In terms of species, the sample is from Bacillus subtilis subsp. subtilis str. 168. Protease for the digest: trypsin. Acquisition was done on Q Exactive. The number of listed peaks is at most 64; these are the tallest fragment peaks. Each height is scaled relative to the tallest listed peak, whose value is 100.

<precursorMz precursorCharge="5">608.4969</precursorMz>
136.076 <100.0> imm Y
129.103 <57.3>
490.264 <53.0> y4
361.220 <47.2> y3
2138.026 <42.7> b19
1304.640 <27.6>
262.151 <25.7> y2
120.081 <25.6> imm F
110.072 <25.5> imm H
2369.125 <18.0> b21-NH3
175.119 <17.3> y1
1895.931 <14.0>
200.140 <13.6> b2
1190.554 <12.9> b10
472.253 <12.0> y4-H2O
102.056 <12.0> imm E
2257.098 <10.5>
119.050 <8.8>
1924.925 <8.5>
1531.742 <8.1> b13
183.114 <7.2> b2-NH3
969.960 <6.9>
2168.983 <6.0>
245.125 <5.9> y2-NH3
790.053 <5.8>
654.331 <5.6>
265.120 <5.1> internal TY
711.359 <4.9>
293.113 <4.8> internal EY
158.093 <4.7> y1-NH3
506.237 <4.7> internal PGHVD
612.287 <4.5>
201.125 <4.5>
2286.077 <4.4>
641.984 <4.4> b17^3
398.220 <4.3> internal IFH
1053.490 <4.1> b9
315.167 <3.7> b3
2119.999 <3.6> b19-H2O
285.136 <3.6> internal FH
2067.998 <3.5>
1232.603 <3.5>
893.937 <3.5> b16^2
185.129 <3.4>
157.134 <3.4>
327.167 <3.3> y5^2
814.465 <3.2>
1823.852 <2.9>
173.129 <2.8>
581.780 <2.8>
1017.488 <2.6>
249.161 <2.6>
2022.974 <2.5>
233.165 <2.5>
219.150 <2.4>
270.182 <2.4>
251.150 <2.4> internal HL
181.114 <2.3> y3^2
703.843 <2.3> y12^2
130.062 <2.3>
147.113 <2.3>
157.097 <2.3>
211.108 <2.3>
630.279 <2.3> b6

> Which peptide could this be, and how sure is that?
1. AKDGEEYIFHLIDTPGHVDFTYEVSR | 0.99